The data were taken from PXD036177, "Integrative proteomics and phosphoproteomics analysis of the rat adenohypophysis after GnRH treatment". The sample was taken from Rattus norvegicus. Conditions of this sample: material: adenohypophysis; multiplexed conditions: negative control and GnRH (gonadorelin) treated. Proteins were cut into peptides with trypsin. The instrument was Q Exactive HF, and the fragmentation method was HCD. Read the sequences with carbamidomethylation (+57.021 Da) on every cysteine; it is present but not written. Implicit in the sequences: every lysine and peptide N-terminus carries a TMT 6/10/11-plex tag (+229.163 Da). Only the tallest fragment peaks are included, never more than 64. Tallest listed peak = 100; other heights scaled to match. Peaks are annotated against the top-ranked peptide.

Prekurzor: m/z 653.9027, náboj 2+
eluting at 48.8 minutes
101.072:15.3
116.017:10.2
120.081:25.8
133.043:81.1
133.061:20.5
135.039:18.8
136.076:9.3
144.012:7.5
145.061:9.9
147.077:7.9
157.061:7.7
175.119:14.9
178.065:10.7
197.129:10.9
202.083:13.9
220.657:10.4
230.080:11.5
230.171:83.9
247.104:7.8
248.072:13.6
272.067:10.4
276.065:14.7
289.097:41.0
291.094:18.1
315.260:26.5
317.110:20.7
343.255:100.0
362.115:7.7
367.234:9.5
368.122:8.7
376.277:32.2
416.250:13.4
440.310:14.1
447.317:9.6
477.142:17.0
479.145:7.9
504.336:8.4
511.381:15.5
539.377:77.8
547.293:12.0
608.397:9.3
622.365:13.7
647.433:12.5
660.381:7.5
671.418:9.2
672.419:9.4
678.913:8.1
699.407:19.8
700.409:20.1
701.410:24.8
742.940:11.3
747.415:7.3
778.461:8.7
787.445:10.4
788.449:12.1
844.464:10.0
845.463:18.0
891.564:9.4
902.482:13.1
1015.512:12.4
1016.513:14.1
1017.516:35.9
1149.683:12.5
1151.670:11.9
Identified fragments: 376.28 = y1 +K | 447.32 = y2 +A | 647.43 = y4 +SL | 891.56 = y6 +ML | 416.25 = b1 +W | 547.29 = b2 +M | 660.38 = b3 +L | 747.42 = b4 +S | 230.17 = tag ion
Leading candidate: WMLSLAK
ID confidence: very likely
Cleavages seen: 6 of 6 | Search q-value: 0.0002 | From protein: 2',3'-cyclic-nucleotide 3'-phosphodiesterase (Cnp, P13233) | Position in protein: 379-385 | Protein's organism: Rattus norvegicus | Residues whose order the peaks leave open: none